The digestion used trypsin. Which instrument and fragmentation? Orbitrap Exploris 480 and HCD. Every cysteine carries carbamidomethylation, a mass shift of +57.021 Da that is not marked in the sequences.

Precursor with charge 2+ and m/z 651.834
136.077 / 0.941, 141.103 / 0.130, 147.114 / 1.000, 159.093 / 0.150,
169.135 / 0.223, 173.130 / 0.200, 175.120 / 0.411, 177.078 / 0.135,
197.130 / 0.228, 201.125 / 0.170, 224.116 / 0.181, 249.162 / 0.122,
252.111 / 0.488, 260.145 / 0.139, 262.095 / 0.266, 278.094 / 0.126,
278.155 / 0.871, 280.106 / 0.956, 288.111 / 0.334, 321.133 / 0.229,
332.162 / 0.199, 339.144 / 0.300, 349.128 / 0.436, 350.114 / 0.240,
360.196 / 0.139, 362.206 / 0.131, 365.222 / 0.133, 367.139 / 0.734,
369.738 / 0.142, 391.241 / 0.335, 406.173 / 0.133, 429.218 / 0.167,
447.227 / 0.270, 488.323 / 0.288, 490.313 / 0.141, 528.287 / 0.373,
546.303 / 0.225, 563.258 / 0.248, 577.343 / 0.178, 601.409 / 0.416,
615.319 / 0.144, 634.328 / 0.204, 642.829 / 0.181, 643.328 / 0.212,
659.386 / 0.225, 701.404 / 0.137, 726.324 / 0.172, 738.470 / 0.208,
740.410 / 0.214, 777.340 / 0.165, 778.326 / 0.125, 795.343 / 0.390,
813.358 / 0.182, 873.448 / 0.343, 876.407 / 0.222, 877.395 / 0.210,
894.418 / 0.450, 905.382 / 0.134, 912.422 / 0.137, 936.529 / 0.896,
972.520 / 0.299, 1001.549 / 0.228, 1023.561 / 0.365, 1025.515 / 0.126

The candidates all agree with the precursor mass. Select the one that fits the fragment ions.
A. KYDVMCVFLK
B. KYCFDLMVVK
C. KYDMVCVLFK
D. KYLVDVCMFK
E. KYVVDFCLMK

E, KYVVDFCLMK. The counts of b and y ions that match are 1 for A, 1 for B, 1 for C, 1 for D and 6 for E.

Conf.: fairly high, 95%
What each peak is:
  147.114 y(1)
  278.155 y(2)
  813.358 y(6)
  391.241 b(3)
  912.422 b(7)
  1025.515 b(8)
  260.145 y(2)-H2O
  795.343 y(6)-H2O
  894.418 b(7)-H2O
  642.829 parent-H2O^2
  643.328 parent-NH3^2
  362.206 int YVV
  136.077 imm Y